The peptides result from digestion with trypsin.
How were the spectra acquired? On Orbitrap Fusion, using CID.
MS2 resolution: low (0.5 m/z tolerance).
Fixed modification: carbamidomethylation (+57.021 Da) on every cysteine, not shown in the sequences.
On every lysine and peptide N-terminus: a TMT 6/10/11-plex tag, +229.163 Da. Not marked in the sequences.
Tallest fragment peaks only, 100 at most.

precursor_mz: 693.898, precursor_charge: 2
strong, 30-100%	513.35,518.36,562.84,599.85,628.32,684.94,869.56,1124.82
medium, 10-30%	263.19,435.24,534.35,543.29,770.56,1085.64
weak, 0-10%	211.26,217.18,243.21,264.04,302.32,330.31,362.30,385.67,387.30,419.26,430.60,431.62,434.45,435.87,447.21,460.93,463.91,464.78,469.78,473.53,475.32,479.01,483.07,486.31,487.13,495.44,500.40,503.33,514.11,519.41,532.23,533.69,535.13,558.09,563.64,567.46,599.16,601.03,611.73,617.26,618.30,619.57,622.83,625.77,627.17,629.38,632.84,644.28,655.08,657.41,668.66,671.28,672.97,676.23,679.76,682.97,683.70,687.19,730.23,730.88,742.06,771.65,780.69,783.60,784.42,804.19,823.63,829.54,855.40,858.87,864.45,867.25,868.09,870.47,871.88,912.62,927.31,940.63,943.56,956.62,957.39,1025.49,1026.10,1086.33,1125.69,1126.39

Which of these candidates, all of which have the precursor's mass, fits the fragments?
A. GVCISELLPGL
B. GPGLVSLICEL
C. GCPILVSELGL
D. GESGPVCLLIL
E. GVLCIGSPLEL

Answer: C (GCPILVSELGL). Compare the matched b and y ions: 0 for A, 2 for B, 12 for C, 3 for D and 3 for E.

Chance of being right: 99%
Annotation:
- 869.56: b6
- 518.36: y5
- 684.94: prec-H2O 2+
- 1085.64: b8
- 770.56: b5
- 302.32: y3
- 657.41: b4
- 500.40: y5-H2O
- 956.62: b7
- 870.47: b6 iso1
- 447.21: b2
- 940.63: y9
- 519.41: y5 iso1
- 771.65: b5 iso1